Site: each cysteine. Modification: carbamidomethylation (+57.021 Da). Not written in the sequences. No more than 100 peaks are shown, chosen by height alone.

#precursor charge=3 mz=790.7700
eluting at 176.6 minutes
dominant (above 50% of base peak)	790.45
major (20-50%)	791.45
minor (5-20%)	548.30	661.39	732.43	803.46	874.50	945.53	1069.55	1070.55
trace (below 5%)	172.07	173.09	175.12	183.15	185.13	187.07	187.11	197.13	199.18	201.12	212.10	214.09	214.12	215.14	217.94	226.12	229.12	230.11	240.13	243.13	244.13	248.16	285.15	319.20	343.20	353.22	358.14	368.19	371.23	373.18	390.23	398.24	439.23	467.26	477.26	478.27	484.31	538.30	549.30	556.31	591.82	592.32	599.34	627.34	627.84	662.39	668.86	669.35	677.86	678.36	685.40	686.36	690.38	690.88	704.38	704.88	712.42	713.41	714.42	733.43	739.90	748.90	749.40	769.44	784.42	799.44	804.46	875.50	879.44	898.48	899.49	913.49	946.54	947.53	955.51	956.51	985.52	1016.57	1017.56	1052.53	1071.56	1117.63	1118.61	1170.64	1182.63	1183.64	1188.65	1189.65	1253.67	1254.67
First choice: KLELDIGEGNIATAAAAALASAATK (confidence 99%)
Precursor error: +3.4 ppm; Cleavages seen: 21 of 24; Protein match: SWI/SNF complex subunit SMARCC1 isoform X1 (smarcc1a, F1Q9K1); Position in protein: 860-884; Protein's organism: Danio rerio; Neutral mass: 2369.288 Da
Labelled peaks: int(GN) (172.07), int(AT) (173.09), int(IA) (185.13), int(GE) (187.07), y4-NH3++ (187.11), int(LD-CO) (201.12), int(ASA-H2O) (212.10), int(AAA) (214.12), int(LE-CO) (215.14), int(ATA-H2O) (226.12), int(LD) (229.12), int(ASA) (230.11), int(LE) (243.13), int(ATA) (244.13), y2 (248.16), int(GNI) (285.15), y3 (319.20), int(ALAS) (343.20), b3-H2O (353.22), int(GEGN) (358.14), b3 (371.23), y4 (390.23), y5 (477.26), y5 iso1 (478.27), b4 (484.31), y6 (548.30), y6 iso1 (549.30), b11++ (591.82), b11++ iso1 (592.32), b5 (599.34), b12++ (627.34), b12++ iso1 (627.84), y7 (661.39), b13-H2O++ (668.86), b13-NH3++ (669.35), b13++ (677.86), b13++ iso1 (678.36), b14-H2O++ (704.38), b14-H2O++ iso1 (704.88), b6 (712.42), y8 (732.43), y8 iso1 (733.43), b15-H2O++ (739.90), b15++ (748.90), b15++ iso1 (749.40), b7 (769.44), b16++ (784.42), y9 (803.46), y9 iso1 (804.46), y10 (874.50), y10 iso1 (875.50), b8 (898.48), b8 iso1 (899.49), y11 (945.53), y11 iso1 (946.54), b9 (955.51), b9 iso1 (956.51), y12 (1016.57), b10-NH3 (1052.53), b10 (1069.55), b10 iso1 (1070.55), b10 iso2 (1071.56), y13 (1117.63), y14-H2O (1170.64), b11 (1182.63), b11 iso1 (1183.64), y14 (1188.65), y14 iso1 (1189.65), b12 (1253.67), b12 iso1 (1254.67)

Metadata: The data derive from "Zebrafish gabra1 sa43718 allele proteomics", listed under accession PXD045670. In terms of species, the sample is from Danio rerio. Sample details: material: whole brain homogenate. Protease for the digest: trypsin. Measurements were performed with Q Exactive as the instrument.